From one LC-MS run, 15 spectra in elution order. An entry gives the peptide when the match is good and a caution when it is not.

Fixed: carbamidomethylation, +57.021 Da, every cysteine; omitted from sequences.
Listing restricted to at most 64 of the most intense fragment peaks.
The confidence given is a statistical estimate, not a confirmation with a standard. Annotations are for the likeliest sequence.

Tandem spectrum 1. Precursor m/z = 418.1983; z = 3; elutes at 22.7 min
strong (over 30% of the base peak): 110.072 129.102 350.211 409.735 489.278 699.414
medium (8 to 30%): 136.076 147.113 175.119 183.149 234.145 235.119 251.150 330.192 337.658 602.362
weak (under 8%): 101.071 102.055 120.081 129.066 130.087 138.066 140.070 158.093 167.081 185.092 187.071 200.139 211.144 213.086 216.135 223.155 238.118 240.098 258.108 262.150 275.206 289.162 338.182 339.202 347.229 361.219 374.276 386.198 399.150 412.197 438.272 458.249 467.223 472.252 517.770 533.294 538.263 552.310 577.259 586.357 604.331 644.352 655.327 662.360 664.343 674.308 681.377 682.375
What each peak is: y1 +R (175.119); y2 +Y (338.182); y3 +E (467.223); y4 +A (538.263); y1-NH3 (158.093); a1 (101.071); prec-H2O^3+ (412.197); Imm-E (102.055); Imm-Y (136.076)
Peptide: QAEKEEAEYR
Estimated confidence: 90%
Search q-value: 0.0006
Residues whose order the peaks leave open: Q1-E6
Likely also present: HPIQVSR, 2+, precursor 418.74. Ions: b2 (235.119); y2 (262.150); y3 (361.219); y4 (489.278); y5 (602.362); b6 (662.360); y6 (699.414)

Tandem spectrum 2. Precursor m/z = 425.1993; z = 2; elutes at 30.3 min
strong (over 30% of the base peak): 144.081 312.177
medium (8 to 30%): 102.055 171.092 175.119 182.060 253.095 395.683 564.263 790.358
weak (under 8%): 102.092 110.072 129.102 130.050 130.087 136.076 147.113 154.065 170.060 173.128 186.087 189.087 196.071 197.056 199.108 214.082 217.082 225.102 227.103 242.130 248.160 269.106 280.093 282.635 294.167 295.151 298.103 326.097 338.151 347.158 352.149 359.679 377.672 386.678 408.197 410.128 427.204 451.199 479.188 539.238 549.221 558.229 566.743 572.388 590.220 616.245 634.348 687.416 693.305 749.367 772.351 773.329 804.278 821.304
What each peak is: y1 +K (147.113); y6^2+ (359.679); b2 +MH (269.106); b6^2+ (352.149); y1-H2O (129.102); y1-NH3 (130.087); y5-NH3 (564.263); y5-NH3^2+ (282.635); Imm-E (102.055); Imm-H (110.072)
Peptide: MHEFSAK
Estimated confidence: 85%
Close rivals: something unlisted, probability 15%
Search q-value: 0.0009
Residues whose order the peaks leave open: E3-A6

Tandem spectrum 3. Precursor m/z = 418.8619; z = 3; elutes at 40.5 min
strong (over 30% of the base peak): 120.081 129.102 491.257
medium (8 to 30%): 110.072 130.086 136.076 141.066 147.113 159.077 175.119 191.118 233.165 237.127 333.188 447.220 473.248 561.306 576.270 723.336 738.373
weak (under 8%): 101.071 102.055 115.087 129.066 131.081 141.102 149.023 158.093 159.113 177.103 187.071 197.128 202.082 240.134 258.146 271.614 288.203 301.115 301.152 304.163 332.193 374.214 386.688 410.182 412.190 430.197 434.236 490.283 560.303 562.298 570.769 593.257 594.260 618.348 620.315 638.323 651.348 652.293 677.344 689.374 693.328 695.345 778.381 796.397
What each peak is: y1 +R (175.119); y3 +GT (333.188); y4 +T (434.236); y5 +G (491.257); y6 +F (638.323); y7 +G (695.345); y8 +T (796.397); b2 +AD (187.071); b3 +N (301.115); y1-NH3 (158.093); y5-H2O (473.248); y5-H2O^2+ (237.127); y6-H2O (620.315); y8-H2O (778.381); a2 (159.077); NS internal (202.082); Imm-F (120.081)
Peptide: ADNSATGFGTGTR
Estimated confidence: 99%
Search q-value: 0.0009
Residues whose order the peaks leave open: A1-D2, S4-A5, G11-T12

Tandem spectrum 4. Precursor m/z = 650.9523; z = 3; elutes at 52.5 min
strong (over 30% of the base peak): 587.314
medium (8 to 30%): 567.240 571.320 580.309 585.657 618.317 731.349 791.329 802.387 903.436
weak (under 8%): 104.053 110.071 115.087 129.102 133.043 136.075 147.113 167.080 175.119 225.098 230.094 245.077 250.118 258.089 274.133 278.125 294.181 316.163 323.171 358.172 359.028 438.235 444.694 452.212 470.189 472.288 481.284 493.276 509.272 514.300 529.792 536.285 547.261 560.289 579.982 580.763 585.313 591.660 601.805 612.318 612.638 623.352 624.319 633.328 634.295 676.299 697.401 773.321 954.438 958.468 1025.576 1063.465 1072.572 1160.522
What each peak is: y1 +R (175.119); y4 +PLE (514.300); y5 +G (571.320); y6 +C (731.349); y7 +A (802.387); y8 +T (903.436); y9 +C (1063.465); y10 +P (1160.522); y10^2+ (580.763); b2 +HS (225.098); b5 +PPQ (547.261); b5^2+ (274.133); b6 +E (676.299); b7 +D (791.329); b8^2+ +P (444.694); b7-H2O (773.321); PPQ internal (323.171); PPQE internal (452.212); PQED internal (470.189); PPQED internal (567.240); Imm-H (110.071); Imm-C(cam) (133.043)
Peptide: HSPPQEDPCTACGPLER
Estimated confidence: 99%
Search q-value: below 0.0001
Residues whose order the peaks leave open: H1-S2, P3-Q5, P14-E16

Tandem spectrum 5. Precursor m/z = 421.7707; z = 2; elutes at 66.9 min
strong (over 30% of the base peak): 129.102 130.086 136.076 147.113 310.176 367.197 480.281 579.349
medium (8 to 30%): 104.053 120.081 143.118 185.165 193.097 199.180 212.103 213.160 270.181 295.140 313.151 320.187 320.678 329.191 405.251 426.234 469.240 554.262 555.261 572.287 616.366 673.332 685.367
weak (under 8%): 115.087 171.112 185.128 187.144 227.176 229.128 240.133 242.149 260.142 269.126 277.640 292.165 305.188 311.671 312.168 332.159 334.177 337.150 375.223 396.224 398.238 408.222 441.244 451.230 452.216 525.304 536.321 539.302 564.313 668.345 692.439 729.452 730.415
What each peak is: y1 +K (147.113); y3 +LD (375.223); y5 +IQ (616.366); y6 +I (729.452); b2 +LI (227.176); y1-H2O (129.102); y1-NH3 (130.086); a2 (199.180)
Peptide: LIIQLDK
Estimated confidence: 45%
Close rivals: LILQVEK, probability 15%; something unlisted, probability 40%
The evidence is split between these peptides.
Likely also present: MKPNTLVIGYK, 3+, precursor 421.91. Ions: b2 (260.142); y2 (310.176); y3 (367.197); y4 (480.281); b5 (572.287); y5 (579.349); b6 (685.367)

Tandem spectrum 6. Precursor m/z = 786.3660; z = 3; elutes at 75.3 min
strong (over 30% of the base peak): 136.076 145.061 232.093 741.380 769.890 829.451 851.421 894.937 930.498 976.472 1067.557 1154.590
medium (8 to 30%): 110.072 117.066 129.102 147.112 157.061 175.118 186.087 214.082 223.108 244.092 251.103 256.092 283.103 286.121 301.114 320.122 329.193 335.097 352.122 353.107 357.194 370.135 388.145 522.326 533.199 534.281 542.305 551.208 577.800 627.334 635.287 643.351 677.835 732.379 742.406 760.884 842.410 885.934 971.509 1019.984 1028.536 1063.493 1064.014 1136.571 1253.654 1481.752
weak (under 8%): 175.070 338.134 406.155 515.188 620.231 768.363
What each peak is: y1 +R (175.118); y3 +GP (329.193); y5 +NV (542.305); y6 +T (643.351); y8 +SV (829.451); y9 +T (930.498); y10 +H (1067.557); y10^2+ (534.281); y11 +S (1154.590); y11^2+ (577.800); y12 +V (1253.654); y12^2+ (627.334); y14 +PM (1481.752); y14^2+ (741.380); y15^2+ +G (769.890); y16^2+ +Y (851.421); y17^2+ +S (894.937); y18^2+ +Y (976.472); y19^2+ +S (1019.984); y20^2+ +S (1063.493); b2 +SG (145.061); b3 +S (232.093); b5 +SS (406.155); y11-H2O (1136.571); y14-H2O^2+ (732.379); y15-H2O^2+ (760.884); y16-H2O^2+ (842.410); y17-H2O^2+ (885.934); b3-H2O (214.082); b4-H2O (301.114); b5-H2O (388.145); b6-H2O (551.208); a2 (117.066); SS-H2O internal (157.061); SS internal (175.070); SY-CO internal (223.108); SY internal (251.103); GPM internal (286.121); SSY-H2O internal (320.122); SSY internal (338.134); Imm-H (110.072); Imm-Y (136.076)
Peptide: SGSSSYSYGPMVSHTSVTNVGPR
Estimated confidence: 99%
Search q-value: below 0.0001
Residues whose order the peaks leave open: S1-G2, P10-M11, S16-V17, N19-V20, G21-P22

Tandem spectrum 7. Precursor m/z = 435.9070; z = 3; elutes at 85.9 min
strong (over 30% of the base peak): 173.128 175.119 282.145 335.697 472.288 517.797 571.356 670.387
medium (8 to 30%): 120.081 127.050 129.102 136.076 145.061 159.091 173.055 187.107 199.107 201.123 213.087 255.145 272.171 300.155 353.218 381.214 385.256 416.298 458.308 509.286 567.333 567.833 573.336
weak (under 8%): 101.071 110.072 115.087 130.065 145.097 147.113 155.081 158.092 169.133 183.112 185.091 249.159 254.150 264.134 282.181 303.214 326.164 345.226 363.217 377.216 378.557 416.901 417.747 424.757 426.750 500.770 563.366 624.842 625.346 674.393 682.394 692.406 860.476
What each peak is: y1 +R (175.119); y2 +K (303.214); y3 +I (416.298); y4 +F (563.366); y5 +E (692.406); y6^2+ +R (424.757); y7^2+ +W (517.797); y8^2+ +V (567.333); y8^3+ (378.557); y9^2+ +D (624.842); y9^3+ (416.901); b2 +GD (173.055); y1-NH3 (158.092); y5-H2O (674.393); y7-NH3^2+ (509.286); a2 (145.061); Imm-F (120.081); Imm-W (159.091); y8^2+ isotope (567.833); y9^2+ isotope (625.346)
Peptide: GDVWREFIKR
Estimated confidence: 99%
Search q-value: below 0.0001
Residues whose order the peaks leave open: none

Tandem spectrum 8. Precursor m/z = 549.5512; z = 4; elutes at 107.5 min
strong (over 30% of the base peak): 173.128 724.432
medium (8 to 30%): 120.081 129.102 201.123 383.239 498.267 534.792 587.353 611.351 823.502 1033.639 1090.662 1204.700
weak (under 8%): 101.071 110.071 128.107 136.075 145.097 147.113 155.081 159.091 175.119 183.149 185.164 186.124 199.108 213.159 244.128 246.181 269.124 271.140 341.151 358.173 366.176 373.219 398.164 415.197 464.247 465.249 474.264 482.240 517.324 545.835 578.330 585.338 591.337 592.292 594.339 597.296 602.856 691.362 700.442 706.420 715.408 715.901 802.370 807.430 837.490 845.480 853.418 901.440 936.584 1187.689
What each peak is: y1 +R (175.119); y3 +PT (373.219); y4 +T (474.264); y5 +L (587.353); y6 +I (700.442); y7 +H (837.490); y10^2+ +GSS (534.792); y11^2+ +I (591.337); b5^2+ (244.128); b7 +WE (802.370); b8 +V (901.440); b2-H2O (155.081); b4-H2O (341.151); a2 (145.097); Imm-H (110.071); Imm-W (159.091)
Peptide: ATEGKWEVLIGSSHILTPTR
Estimated confidence: 90%
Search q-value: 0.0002
Residues whose order the peaks leave open: A1-K5, W6-E7, G11-S13, P18-T19
Likely also present: TVSGVNGPLVILDHVK, 3+, precursor 549.99. Ions: y1 (147.113); b2 (201.123); y2 (246.181); y3 (383.239); y4 (498.267); y5 (611.351); y6 (724.432); y7 (823.502); y8 (936.584); y9 (1033.639); y10 (1090.662); y11 (1204.700)

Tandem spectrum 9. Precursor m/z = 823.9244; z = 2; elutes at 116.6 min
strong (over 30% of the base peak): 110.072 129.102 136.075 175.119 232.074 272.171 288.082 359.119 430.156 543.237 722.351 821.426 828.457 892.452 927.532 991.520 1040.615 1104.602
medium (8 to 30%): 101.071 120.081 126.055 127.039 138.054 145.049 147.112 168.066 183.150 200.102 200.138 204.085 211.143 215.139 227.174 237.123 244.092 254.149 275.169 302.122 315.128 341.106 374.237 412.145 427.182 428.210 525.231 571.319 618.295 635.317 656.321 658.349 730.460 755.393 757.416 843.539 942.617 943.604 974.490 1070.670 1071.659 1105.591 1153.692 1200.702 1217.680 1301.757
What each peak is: y1 +K (147.112); y2 +Q (275.169); y3 +V (374.237); y5 +NM(ox) (635.317); y6 +S (722.351); y7 +V (821.426); y8 +A (892.452); y9 +V (991.520); y10 +L (1104.602); y11 +I (1217.680); b3 +DDG (288.082); b4 +A (359.119); b5 +A (430.156); b6 +I (543.237); b7 +L (656.321); b8 +V (755.393); y1-H2O (129.102); y5-CH4SO (571.319); y5-NH3 (618.295); y6-CH4SO (658.349); y7-CH4SO (757.416); y8-CH4SO (828.457); y9-NH3 (974.490); y11-CH4SO (1153.692); b4-H2O (341.106); b5-H2O (412.145); b6-H2O (525.231); GAA internal (200.102); IL internal (227.174); DGA internal (244.092); DGAA internal (315.128); Imm-Q (101.071)
Peptide: DDGAAILVAVSNM(ox)VQK
Estimated confidence: 99%
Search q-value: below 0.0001
Residues whose order the peaks leave open: D1-G3, N12-M13

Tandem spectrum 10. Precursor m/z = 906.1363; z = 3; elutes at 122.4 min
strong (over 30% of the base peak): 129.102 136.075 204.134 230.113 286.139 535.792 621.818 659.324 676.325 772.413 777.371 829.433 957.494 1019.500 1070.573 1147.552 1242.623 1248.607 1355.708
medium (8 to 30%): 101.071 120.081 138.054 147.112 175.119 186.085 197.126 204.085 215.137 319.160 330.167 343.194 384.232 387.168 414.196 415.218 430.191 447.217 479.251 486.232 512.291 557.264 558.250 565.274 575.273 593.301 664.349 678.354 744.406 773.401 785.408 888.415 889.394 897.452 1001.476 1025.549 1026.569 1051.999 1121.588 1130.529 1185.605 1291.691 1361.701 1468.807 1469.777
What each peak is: y1 +K (147.112); y2 +G (204.134); y3 +D (319.160); y4 +Q (447.217); y5 +Q (575.273); y6 +T (676.325); y7 +T (777.371); y9 +LE (1019.500); y10 +Q (1147.552); y11 +T (1248.607); y12 +I (1361.701); b3 +RVQ (384.232); b4 +Q (512.291); b5 +M(ox) (659.324); b5^2+ (330.167); b6 +I (772.413); b7 +G (829.433); b7^2+ (415.218); b8 +Q (957.494); b8^2+ (479.251); b9 +I (1070.573); b9^2+ (535.792); b10 +D (1185.605); b10^2+ (593.301); b11 +G (1242.623); b11^2+ (621.818); b12 +L (1355.708); b12^2+ (678.354); b13 +I (1468.807); y1-H2O (129.102); y4-NH3 (430.191); y5-H2O (557.264); y5-NH3 (558.250); y8-H2O (888.415); y8-NH3 (889.394); y9-H2O (1001.476); y10-NH3 (1130.529); y10-H2O^2+ (565.274); b2-NH3^2+ (120.081); GQ internal (186.085); IT-H2O internal (197.126); IT internal (215.137); TQ internal (230.113); IDG internal (286.139); ITQ internal (343.194); GQID internal (414.196); Imm-Q (101.071)
Peptide: RVQQM(ox)IGQIDGLITQLETTQQDGK
Estimated confidence: 99%
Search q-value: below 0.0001
Residues whose order the peaks leave open: R1-Q3, L16-E17

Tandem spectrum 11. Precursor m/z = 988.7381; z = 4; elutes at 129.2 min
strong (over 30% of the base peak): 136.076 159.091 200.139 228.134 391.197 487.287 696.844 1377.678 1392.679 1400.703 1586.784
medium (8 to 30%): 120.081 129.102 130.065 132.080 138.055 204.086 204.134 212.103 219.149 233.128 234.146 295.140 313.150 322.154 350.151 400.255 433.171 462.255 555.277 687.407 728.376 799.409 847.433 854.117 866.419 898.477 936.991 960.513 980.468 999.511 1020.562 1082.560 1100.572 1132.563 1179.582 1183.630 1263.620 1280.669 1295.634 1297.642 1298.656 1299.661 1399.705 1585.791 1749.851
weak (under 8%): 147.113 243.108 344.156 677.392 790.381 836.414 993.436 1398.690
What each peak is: y1 +K (147.113); y2 +G (204.134); y4 +PV (400.255); y5 +S (487.287); y7 +SI (687.407); y8 +C (847.433); y9 +I (960.513); y11 +GD (1132.563); y12 +Y (1295.634); y13 +P (1392.679); y13^2+ (696.844); b7 (728.376); b8 +A (799.409); b9 +V (898.477); b11 +TT (1100.572); b13 +YN (1377.678); y1-H2O (129.102); b11-H2O (1082.560); b16-H2O^2+ (836.414); a2 (219.149); NP internal (212.103); NQ internal (243.108); PNT-H2O internal (295.140); PNT internal (313.150); TNQ internal (344.156); FSVG internal (391.197); PYGD internal (433.171); PNTLE internal (555.277); Imm-F (120.081); Imm-Y (136.076); Imm-W (159.091)
Peptide: VFSVGTHAVTTYNPNTLEVTNQWPYGDICSISPVGK
Estimated confidence: 90%
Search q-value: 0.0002
Residues whose order the peaks leave open: V1-H7, Y12-N13, P14-W23, G26-D27, S30-I31, P33-V34

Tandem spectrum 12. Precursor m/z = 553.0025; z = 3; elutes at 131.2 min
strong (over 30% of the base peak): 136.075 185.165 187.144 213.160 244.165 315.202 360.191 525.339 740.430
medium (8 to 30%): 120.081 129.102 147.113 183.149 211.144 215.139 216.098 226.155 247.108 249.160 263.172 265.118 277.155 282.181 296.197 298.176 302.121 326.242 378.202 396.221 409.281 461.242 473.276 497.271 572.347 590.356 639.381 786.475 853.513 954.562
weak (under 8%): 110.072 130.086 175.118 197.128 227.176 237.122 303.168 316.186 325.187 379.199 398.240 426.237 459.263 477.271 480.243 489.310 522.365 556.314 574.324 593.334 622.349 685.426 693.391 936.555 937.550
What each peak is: y1 +K (147.113); y2 +P (244.165); y3 +A (315.202); y5 +PL (525.339); y5^2+ (263.172); y6 +N (639.381); y7 +T (740.430); y8 +L (853.513); y9 +T (954.562); b2 +VI (213.160); b3 +L (326.242); b4 +Y (489.310); b5 +T (590.356); y1-H2O (129.102); y1-NH3 (130.086); y2-H2O (226.155); y3-NH3 (298.176); y6-NH3 (622.349); y9-H2O (936.555); b5-H2O (572.347); b6-H2O (685.426); b7-H2O (786.475); a2 (185.165); PL-CO internal (183.149); TI-CO internal (187.144); TI-H2O internal (197.128); PL internal (211.144); TI internal (215.139); TN internal (216.098); IL internal (227.176); YT-CO internal (237.122); YT-H2O internal (247.108); LY-CO internal (249.160); YT internal (265.118); LY internal (277.155); PLA internal (282.181); TIT internal (316.186); NPL internal (325.187); LYT-H2O internal (360.191); LYT internal (378.202); NPLA internal (396.221); LTNP internal (426.237); Imm-Y (136.075); y9-H2O isotope (937.550)
Peptide: VILYTITLTNPLAPK
Estimated confidence: 99%
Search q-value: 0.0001
Residues whose order the peaks leave open: V1-I2, P11-L12

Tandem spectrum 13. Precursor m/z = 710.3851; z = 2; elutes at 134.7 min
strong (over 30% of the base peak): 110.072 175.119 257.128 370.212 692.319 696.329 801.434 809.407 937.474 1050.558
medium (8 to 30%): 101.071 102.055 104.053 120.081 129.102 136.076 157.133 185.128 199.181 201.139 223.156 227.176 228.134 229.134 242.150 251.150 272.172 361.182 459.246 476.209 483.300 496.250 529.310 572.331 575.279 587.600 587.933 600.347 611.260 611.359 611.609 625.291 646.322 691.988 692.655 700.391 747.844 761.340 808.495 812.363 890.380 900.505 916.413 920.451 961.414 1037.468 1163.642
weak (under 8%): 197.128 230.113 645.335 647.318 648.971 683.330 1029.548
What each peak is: y6 (696.329); y7 +I (809.407); y8 +Q (937.474); y9 +I (1050.558); b4 (370.212); b5 +I (483.300); b6 +Q (611.359); y1-H2O (129.102); y8-NH3 (920.451); a1 (101.071); GLA internal (242.150); Imm-M (104.053); Imm-F (120.081)
Peptide: QGLAIQIMPSFSK
Estimated confidence: 70%
Close rivals: QGALIQIMPSFSK, probability 15%; something unlisted, probability 15%
The order of two neighbouring residues is in doubt.
Likely also present: IILQGSPVVQMAEDAVDGER, 3+, precursor 709.70. Ions: y1 (175.119); b2 (227.176); y3 (361.182); y4 (476.209); y7 (761.340); y8 (890.380); y9 (961.414)

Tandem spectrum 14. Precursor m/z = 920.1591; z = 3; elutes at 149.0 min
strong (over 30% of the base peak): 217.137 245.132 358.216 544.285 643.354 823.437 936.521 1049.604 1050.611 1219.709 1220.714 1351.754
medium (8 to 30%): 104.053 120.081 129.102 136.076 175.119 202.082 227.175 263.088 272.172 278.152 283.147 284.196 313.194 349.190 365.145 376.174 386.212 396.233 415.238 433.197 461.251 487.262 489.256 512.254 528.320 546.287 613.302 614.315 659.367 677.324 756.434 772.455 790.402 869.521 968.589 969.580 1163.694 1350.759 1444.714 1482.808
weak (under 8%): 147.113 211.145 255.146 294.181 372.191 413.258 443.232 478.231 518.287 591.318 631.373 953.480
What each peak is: y1 +R (175.119); y2 +P (272.172); y3 +N (386.212); y4 +T (487.262); y5 +G (544.285); y6 +V (643.354); y7 +L (756.434); y8 +L (869.521); y9 +V (968.589); b2 +SN (202.082); b3 +Y (365.145); b4 +L (478.231); b5 +L (591.318); y2-NH3 (255.146); VGTN internal (372.191); Imm-Y (136.076)
Peptide: SNYLLNTTIAGVEEADVVLLVGTNPR
Estimated confidence: 99%
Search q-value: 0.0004
Residues whose order the peaks leave open: S1-N2, N6-V17

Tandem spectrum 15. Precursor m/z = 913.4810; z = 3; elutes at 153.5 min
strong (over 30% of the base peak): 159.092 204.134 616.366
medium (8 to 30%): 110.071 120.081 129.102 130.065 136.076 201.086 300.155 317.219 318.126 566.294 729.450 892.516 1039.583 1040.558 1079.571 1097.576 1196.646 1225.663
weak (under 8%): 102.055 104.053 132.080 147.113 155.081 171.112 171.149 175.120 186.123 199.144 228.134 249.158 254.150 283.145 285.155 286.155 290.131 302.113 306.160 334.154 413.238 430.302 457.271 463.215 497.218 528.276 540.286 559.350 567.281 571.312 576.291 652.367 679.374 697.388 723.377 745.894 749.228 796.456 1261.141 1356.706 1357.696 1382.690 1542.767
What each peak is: y1 +K (147.113); y2 +G (204.134); y3 +I (317.219); y4 +I (430.302); y5 +E (559.350); y6 +G (616.366); y7 +I (729.450); y8 +Y (892.516); y9 +F (1039.583); y10 +W (1225.663); y11 +M (1356.706); y12 +W (1542.767); b2 +EA (201.086); b3 +V (300.155); b4 +L (413.238); b7 +NGL (697.388); b8 +V (796.456); b11 +ATE (1097.576); b12 +V (1196.646); y1-H2O (129.102); y2-H2O (186.123); b6-H2O (566.294); b6-NH3 (567.281); b7-H2O (679.374); b11-H2O (1079.571); a1 (102.055); AV internal (171.112); LN internal (228.134); LNG internal (285.155); VW internal (286.155); WM-CO internal (290.131); WF-CO internal (306.160); WM internal (318.126); WF internal (334.154); YIGE internal (463.215); WFY internal (497.218); Imm-M (104.053); Imm-F (120.081); Imm-Y (136.076); Imm-W (159.092)
Peptide: EAVLNGLVATEVWMWFYIGEIIGK
Estimated confidence: 99%
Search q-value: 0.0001
Residues whose order the peaks leave open: E1-A2, N5-L7, A9-E11

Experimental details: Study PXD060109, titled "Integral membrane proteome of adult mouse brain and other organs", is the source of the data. The sample was sourced from Mus musculus. Sample details: genotype: wild type; material: kidney; extract: integral membrane fraction (carbonate-extracted); time: adult. Protease for the digest: trypsin.